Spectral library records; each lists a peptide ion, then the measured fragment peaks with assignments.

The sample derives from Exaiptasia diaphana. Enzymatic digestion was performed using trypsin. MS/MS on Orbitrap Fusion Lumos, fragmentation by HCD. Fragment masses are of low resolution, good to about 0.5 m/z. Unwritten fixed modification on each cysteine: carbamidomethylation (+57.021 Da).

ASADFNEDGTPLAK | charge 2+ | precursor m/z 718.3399
120.1 29 imm. F
129.1 73 y(1)-H2O
130.1 20
131.1 25 a(2)
133.1 19
136.1 32
141.1 21 b(2)-H2O
147.1 29 y(1)
159.1 40 b(2)
167.0 19
175.1 31
185.1 60
186.2 22
201.0 18 y(2)-NH3
212.1 34 b(3)-H2O
213.2 27
218.1 31 y(2)
228.2 38
244.1 23
256.1 20
274.1 23
291.2 23
303.1 25
327.1 22 b(4)-H2O
345.1 27 b(4)
428.3 100 y(4)
429.2 27 y(4) isotope
529.2 19 y(5)
572.2 18
586.2 34 y(6)
662.2 39
678.3 23
700.3 23
701.3 60 y(7)
702.2 29 y(7) isotope
709.5 24 precursor-H2O 2+
710.3 19
741.1 45
742.0 25
806.5 19
822.3 47
823.3 21
830.3 37 y(8)
831.3 20 y(8) isotope
834.3 21
906.5 28
921.3 28
922.3 20
923.3 18
927.4 18 y(9)-NH3
944.3 62 y(9)
945.4 38 y(9) isotope
962.2 26
970.6 30
971.4 29
981.4 24
1030.4 58
1031.4 60
1032.4 26
1091.4 32 y(10)
1092.4 22 y(10) isotope
1180.4 30
1181.4 26
1206.4 23 y(11)
Conf.: very high, 99%

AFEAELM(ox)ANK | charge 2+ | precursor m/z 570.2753
120.1 53 imm. F
129.1 38 y(1)-H2O
130.0 10
133.1 18
136.1 9
141.0 16
147.1 15 y(1)
173.0 10
183.1 7
186.1 10
191.0 100 a(2)
192.1 13
201.1 14 b(2)-H2O
218.2 7
219.1 48 b(2)
249.1 9
261.1 13 y(2)
277.0 9
286.7 9
332.1 12 y(3)
333.1 7
348.1 12 b(3)
361.2 7 y(6) 2+
415.1 8
475.1 7
478.3 9
479.1 16 y(4)
528.3 8
534.7 11 y(9) 2+
536.2 11
540.2 10
548.8 12
553.0 8
554.0 7
573.3 16
592.3 17 y(5)
593.2 8 y(5) isotope
649.2 14
661.2 7 b(6)
671.3 7
703.2 8 y(6)-H2O
704.2 10
712.3 8
721.3 20 y(6)
728.3 15
729.3 11
735.4 12
775.2 8 y(7)-NH3
776.3 10
792.3 38 y(7)
793.3 17 y(7) isotope
794.2 8
839.3 8
841.4 12
857.4 28
858.3 12
870.4 7
903.4 11 y(8)-H2O
921.3 46 y(8)
922.3 23 y(8) isotope
923.3 11
939.4 14
956.4 23
1026.4 14
Conf.: very high, 99%

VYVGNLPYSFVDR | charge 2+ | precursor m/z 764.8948
120.0 8 imm. F
129.1 17
136.1 48 imm. Y
143.0 10
147.1 8
159.0 7
169.1 7
172.0 6
175.1 23 y(1)
183.0 7
185.1 8
200.1 8
201.1 10
235.1 43 a(2)
236.1 7
242.0 8
243.1 8
244.2 6
263.1 42 b(2)
264.1 6
271.1 15
331.1 6
339.1 7
356.2 8
370.0 6
384.1 9
389.2 7 y(3)
417.1 7
442.5 9
488.2 8
502.1 8
516.2 7 b(5)-NH3
519.3 7
547.3 9
588.0 6
623.2 7 y(5)
652.3 5
685.3 11
699.2 6
701.3 6
705.6 6
755.9 9 precursor-H2O 2+
786.3 6 y(6)
796.8 5
800.3 8
801.3 6
862.4 5
866.2 6 y(7)-NH3
883.3 100 y(7)
884.3 61 y(7) isotope
885.3 22
931.3 6
953.0 7
996.4 12 y(8)
997.4 10 y(8) isotope
1002.5 9
1110.3 11 y(9)
1111.4 8 y(9) isotope
1167.4 38 y(10)
1168.4 25 y(10) isotope
1169.4 10
1266.5 14 y(11)
1267.5 11 y(11) isotope
1268.5 6
Conf.: very high, 99%

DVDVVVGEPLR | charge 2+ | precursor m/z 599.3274
115.1 13
120.1 100
129.1 23
130.1 8
136.0 15
143.1 30
147.1 9
159.0 11
175.1 10 y(1)
185.1 8
187.1 31 a(2)
191.1 21
204.2 13
214.1 8
215.1 21 b(2)
219.1 23
242.2 9
244.1 9
245.1 12
258.1 10
286.1 15 y(5) 2+
288.1 12 y(2)
290.1 31
319.2 17
330.1 36 b(3)
385.3 13 y(3)
401.1 12 a(4)
407.1 14
429.1 16 b(4)
430.2 8
432.2 11
519.5 15
520.2 7
528.3 14 b(5)
571.2 36 y(5)
572.2 10 y(5) isotope
576.3 7
581.3 8
590.5 9 precursor-H2O 2+
602.2 7
604.2 22
644.3 8
646.3 18
670.4 36 y(6)
671.3 17 y(6) isotope
701.3 9
751.3 29
759.3 10
769.3 39 y(7)
770.3 18 y(7) isotope
780.4 8
800.3 9
838.3 100
839.3 15
842.4 12
868.4 9 y(8)
891.3 11
909.3 82
910.3 15
913.5 28
983.4 21 y(9)
984.4 8 y(9) isotope
1056.4 28
1057.3 7
Conf.: very high, 99%